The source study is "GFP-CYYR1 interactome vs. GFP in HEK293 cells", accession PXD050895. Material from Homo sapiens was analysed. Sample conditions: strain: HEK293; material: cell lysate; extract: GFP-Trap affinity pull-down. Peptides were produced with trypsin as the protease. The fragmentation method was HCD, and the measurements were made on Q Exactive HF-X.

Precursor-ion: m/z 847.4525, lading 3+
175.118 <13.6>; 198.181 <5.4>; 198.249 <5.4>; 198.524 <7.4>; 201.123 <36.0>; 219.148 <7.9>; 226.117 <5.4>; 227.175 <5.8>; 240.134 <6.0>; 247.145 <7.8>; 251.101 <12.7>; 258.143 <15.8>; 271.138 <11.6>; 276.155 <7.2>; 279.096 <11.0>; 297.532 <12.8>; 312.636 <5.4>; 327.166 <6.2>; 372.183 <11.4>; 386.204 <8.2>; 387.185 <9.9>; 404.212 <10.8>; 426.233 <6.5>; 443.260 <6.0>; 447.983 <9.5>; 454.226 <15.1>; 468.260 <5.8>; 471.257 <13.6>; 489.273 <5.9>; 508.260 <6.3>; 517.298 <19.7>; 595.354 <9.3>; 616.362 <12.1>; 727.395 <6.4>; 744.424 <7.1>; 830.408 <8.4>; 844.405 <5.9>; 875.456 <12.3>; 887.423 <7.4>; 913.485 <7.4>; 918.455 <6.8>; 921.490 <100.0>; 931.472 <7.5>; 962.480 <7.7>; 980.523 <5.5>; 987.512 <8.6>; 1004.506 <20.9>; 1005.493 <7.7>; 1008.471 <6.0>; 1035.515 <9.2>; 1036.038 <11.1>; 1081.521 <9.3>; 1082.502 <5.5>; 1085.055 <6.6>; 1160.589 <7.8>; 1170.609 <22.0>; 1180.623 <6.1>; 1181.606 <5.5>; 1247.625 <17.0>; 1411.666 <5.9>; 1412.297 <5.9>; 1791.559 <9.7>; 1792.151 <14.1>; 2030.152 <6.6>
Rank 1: SLGNVLDPRDIISGVEMQVLQEK
ID confidence: 99%
Mods: none; Chemical formula: C109H186N30O37S; Matched intensity: 57%; Backbone bonds with an ion: 15 of 22; Protein's organism: Homo sapiens; Stretches of unproven order: S1-L2, L6-D7, P8-I11, G14-V15, E22-K23
Peak identities:
m/z 201.12: b2
m/z 227.18: internal II
m/z 240.13: b3-H2O
m/z 258.14: b3
m/z 271.14: internal GNV
m/z 276.16: y2
m/z 372.18: b4
m/z 386.20: y3-H2O
m/z 387.19: y3-NH3
m/z 404.21: y3
m/z 443.26: a5
m/z 454.23: b5-NH3
m/z 471.26: b5
m/z 517.30: y4
m/z 595.35: internal PRDII
m/z 616.36: y5
m/z 727.40: y6-NH3
m/z 744.42: y6
m/z 875.46: y7
m/z 921.49: y16++
m/z 1004.51: y8
m/z 1160.59: y10
m/z 1170.61: y21++
m/z 1180.62: b11
m/z 1247.63: y11